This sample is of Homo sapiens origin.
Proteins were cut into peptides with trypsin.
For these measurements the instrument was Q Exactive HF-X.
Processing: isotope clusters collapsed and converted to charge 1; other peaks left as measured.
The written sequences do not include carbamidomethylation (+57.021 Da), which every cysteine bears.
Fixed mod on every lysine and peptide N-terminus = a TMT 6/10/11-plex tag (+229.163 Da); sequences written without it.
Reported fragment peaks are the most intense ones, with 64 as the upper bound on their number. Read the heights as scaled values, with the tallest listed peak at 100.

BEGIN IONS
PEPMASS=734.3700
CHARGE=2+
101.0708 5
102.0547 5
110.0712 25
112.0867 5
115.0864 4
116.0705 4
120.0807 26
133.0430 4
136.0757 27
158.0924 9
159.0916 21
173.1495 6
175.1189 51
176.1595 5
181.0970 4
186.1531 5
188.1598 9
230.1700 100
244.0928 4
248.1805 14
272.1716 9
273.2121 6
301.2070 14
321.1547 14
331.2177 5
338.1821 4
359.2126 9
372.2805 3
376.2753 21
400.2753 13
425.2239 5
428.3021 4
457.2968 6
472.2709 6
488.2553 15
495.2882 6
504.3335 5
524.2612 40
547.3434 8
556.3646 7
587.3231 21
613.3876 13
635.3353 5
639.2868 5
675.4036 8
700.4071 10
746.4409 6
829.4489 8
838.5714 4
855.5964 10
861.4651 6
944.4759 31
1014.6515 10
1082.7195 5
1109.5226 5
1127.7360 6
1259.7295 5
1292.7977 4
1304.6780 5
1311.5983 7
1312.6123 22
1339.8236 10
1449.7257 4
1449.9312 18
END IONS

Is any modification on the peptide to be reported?
Negative.

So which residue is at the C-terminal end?
Arginine [R].

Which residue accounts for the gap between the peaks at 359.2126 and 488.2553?
The step is 129.0427; glutamate (E) has residue mass 129.0426 and matches it.

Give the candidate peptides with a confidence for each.
EEVIEDWYR
Reliability: almost certain, 99%

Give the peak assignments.
230.17 tag ion; 175.12 y1; 524.26 y3; 944.48 b6; 136.08 imm Y; 587.32 b3; 159.09 imm W; 488.26 b2; 321.15 y2-17; 700.41 b4; 158.09 y1-17; 359.21 b1; 829.45 b5; 1109.52 y8; 639.29 y4; 331.22 a1; 112.09 imm R-17; 102.05 imm E; 338.18 y2

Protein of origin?
Protein canopy homolog 3 (CNPY3, Q9BT09), residues 174 to 182.